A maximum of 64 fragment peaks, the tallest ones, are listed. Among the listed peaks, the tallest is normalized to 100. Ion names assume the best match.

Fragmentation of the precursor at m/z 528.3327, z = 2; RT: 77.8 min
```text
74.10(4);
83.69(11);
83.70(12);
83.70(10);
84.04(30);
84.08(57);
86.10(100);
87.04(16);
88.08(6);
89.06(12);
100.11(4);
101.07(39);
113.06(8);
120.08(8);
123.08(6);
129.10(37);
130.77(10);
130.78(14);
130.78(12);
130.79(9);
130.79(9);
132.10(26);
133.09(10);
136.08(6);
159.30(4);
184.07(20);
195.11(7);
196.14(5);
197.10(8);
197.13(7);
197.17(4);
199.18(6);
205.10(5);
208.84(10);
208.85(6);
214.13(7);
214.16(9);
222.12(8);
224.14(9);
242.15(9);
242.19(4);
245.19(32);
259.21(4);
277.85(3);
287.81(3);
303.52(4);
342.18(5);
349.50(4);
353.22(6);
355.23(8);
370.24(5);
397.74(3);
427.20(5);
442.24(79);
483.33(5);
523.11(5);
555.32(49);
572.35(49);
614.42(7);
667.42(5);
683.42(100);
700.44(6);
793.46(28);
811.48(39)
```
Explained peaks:
mz,ion
84.04,imm Q-NH3
84.08,imm K-NH3
86.10,imm L/I
101.07,imm Q
132.10,y1
197.10,b2-NH3
214.13,b2
214.16,int QL-CO
242.15,int QL
242.19,int IK
245.19,y2
355.23,y3-H2O
370.24,int IKQ
442.24,b4
483.33,y4-H2O
555.32,b5
614.42,y5
683.42,b6
793.46,b7-H2O
811.48,b7
Ranked matches:
  GRIDIKQLI	99%
PTMs: none
Theoretical neutral mass: 1054.6499 Da
Error: +0.9 ppm
Explained intensity: 62%
Cleavages seen: 6 of 8
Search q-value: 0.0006
Neutral mass: 1054.651 Da
Order not shown by the fragments: G1-R2, I3-D4

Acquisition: The sample material stems from Homo sapiens. About 98 million thawed leukemic blasts were snap-frozen. MHC class I peptides were immunopurified and analysed by label-free LC-MS/MS on a Q Exactive HF, mostly in two technical replicates per sample. Conditions of this sample: material: leukemic blasts; clinical group: acute myeloid leukemia; extract: MHC class I peptides. No enzymatic digestion preceded the measurement of these peptides. The mass spectrometer was Q Exactive HF.